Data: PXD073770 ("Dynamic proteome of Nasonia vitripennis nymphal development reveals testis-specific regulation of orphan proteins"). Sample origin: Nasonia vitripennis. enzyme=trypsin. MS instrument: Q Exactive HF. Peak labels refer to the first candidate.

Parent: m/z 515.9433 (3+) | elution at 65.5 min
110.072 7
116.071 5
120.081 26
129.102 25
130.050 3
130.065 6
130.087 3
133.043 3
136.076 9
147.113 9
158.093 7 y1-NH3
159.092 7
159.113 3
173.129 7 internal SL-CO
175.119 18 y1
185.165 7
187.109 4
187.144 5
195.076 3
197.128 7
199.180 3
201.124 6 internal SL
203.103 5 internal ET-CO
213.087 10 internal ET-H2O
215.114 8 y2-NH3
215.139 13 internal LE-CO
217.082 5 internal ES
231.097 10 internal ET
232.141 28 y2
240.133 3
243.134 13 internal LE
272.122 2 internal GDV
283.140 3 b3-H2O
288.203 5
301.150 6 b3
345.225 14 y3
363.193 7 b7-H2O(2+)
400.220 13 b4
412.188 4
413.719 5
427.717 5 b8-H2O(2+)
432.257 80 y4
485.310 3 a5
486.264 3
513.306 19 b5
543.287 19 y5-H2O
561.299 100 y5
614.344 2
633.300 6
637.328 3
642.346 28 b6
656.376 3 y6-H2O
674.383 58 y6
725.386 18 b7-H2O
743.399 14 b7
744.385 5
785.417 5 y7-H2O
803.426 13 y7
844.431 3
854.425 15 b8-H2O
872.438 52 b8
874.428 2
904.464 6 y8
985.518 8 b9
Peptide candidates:
1. KGDVLETEIESLGR (firm)
Modifications: none
Chemical formula: C65H112N18O25
Theoretical neutral mass: 1544.8046 Da
Mass error: +2.2 ppm
Intensity explained: 78%
Species: Nasonia vitripennis
Precursor neutral mass: 1544.808 Da